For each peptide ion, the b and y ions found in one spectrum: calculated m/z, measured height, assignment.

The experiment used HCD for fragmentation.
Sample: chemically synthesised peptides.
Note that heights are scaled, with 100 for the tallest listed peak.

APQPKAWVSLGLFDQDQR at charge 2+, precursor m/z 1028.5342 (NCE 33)
169.097	13	b2
175.119	12	y1
297.156	15	b3
303.178	100	y2
394.208	4	b4
418.204	4	y3
483.264	9	b9^2+
522.303	10	b5
546.263	49	y4
593.341	17	b6
661.290	9	y5
779.420	11	b7
808.358	12	y6
831.934	5	y14^2+
878.488	9	b8
880.460	35	y15^2+
921.442	7	y7
965.520	1	b9
978.464	40	y8
993.016	6	y17^2+
1078.604	4	b10
1091.548	17	y9
1178.580	68	y10
1248.710	1	b12
1277.648	45	y11
1463.728	46	y12
1510.805	2	b14
1534.765	36	y13
1662.860	6	y14
1753.891	3	b16
1759.913	30	y15
1887.971	4	y16

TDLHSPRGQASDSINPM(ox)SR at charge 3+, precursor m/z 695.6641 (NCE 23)
467.225	25	b4
633.297	25	b12^2+
733.366	25	y6
766.368	50	y14^2+
809.884	100	y15^2+
878.413	50	y16^2+

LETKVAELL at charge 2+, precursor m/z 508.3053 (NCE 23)
132.102	68	y1
243.134	77	b2
245.186	38	y2
344.182	4	b3
374.229	4	y3
386.216	11	b7^2+
442.758	34	b8^2+
445.266	2	y4
451.763	1	y8^2+
472.277	3	b4
544.334	3	y5
571.345	6	b5
642.382	31	b6
672.429	7	y6
771.425	75	b7
773.477	100	y7
884.509	76	b8
902.519	21	y8

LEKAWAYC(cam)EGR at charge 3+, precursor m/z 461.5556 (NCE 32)
175.119	28	y1
181.095	5	y3^2+
232.140	40	y2
243.134	13	b2
261.110	8	y4^2+
314.676	2	b5^2+
342.642	6	y5^2+
350.195	2	b6^2+
361.183	43	y3
371.229	3	b3
442.266	9	b4
521.214	100	y4
570.766	5	y9^2+
635.288	3	y10^2+
684.277	42	y5
699.382	15	b6
755.314	20	y6
862.446	1	b7
941.393	11	y7
1012.431	12	y8

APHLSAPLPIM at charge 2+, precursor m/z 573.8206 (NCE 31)
150.058	28	y1
169.097	2	b2
263.142	10	y2
306.156	6	b3
337.685	12	b7^2+
360.195	100	y3
394.227	11	b8^2+
419.240	10	b4
442.753	51	b9^2+
499.295	3	b10^2+
506.272	11	b5
570.332	2	y5
577.309	25	b6
674.362	9	b7
787.446	90	b8
997.583	5	b10

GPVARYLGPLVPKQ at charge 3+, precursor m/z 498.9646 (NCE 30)
147.076	40	y1
155.081	40	b2
341.218	30	y6^2+
372.224	100	y3
471.293	30	y4
481.288	10	b5
621.372	30	y11^2+
670.906	30	y12^2+
738.451	10	y7
757.436	20	b7
814.457	40	b8

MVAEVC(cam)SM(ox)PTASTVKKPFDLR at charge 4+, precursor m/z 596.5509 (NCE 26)
175.119	1	y1
231.116	28	b2
288.203	32	y2
302.153	6	b3
324.179	2	y5^2+
388.227	1	y6^2+
431.196	10	b4
487.280	17	y13^3+
530.264	5	b5
536.292	2	y14^3+
565.303	1	y15^3+
595.848	5	y10^2+
618.646	11	y16^3+
631.367	9	y11^2+
647.351	8	y5
651.669	15	y17^3+
681.891	6	y12^2+
690.295	3	b6
694.683	2	y18^3+
718.362	13	y19^3+
730.417	100	y13^2+
751.385	2	y20^3+
775.446	3	y6
777.327	4	b7
803.935	6	y14^2+
847.451	16	y15^2+
903.541	2	y7
924.362	1	b8
927.466	13	y16^2+
977.000	5	y17^2+